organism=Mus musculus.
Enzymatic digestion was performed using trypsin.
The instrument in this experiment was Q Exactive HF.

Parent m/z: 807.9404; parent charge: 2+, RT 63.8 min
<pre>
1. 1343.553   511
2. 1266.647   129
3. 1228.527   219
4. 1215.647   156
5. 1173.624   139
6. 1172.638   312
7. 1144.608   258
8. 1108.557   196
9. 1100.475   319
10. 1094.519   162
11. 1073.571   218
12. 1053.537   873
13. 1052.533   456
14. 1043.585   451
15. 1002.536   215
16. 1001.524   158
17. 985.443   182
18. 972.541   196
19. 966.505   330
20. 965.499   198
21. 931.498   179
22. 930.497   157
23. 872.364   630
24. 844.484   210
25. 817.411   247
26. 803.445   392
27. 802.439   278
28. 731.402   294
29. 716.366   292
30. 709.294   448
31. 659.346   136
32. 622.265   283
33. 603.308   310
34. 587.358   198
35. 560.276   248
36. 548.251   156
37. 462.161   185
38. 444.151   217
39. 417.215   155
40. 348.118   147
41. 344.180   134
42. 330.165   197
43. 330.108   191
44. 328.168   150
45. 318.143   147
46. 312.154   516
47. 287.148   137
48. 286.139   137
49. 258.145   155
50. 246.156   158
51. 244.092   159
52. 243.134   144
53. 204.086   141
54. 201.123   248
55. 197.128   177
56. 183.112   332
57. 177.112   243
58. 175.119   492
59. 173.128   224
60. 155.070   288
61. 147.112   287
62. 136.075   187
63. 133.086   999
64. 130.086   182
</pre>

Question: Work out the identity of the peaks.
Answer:
- y1-NH3, 130.086
- y1, 147.112
- a2, 173.128
- b2-H2O, 183.112
- b2, 201.123
- y2-NH3, 258.145
- b3-H2O, 312.154
- b3, 330.165
- internal TEL, 344.180
- y5, 603.308
- y6, 731.402
- y7, 844.484
- y8, 972.541
- y9, 1043.585

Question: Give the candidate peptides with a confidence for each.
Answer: VTELEAQLKAEQQK (confident, 99%)